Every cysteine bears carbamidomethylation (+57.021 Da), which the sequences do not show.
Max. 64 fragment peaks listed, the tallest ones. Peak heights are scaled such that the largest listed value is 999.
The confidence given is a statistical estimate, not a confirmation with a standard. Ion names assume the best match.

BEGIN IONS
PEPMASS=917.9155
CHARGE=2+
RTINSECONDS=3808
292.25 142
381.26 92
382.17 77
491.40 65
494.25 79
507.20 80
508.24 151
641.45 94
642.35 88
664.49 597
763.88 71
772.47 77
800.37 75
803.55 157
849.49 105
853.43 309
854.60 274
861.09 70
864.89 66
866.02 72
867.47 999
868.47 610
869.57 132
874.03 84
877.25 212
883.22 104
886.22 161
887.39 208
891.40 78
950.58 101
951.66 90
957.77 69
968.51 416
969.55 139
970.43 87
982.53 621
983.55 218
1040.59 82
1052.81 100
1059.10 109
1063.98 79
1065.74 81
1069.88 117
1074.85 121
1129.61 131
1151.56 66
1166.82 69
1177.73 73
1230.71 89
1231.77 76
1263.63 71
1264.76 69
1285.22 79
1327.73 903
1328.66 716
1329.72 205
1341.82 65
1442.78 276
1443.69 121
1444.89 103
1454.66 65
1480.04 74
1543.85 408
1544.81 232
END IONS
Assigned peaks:
292.25	b2
381.26	y3
491.40	b4-NH3
494.25	y4
508.24	b4
641.45	y5
664.49	y11²⁺
772.47	y13²⁺
849.49	y7-H2O
853.43	b7
867.47	y7
868.47	y7 iso1
968.51	b8
969.55	b8 iso1
982.53	y8
983.55	y8 iso1
1129.61	y9
1230.71	y10
1231.77	y10 iso1
1327.73	y11
1328.66	y11 iso1
1341.82	b11
1442.78	y12
1443.69	y12 iso1
1454.66	b12
1543.85	y13
1544.81	y13 iso1
Top candidate: YQTDPTFDPEFIM[Oxidation]SK - high, 99%
Formula: C83H119N17O28S
Monoisotopic mass: 1833.8131 Da
Share of listed intensity explained: 67%
Organism: Gallus gallus
Precursor neutral mass: 1833.816 Da

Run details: Source species: Gallus gallus. Experimental condition: material: spermatozoa. The protein sample was treated with trypsin for digestion. Source instrument: LTQ Orbitrap Velos. Fragment m/z values are accurate only to about 0.5.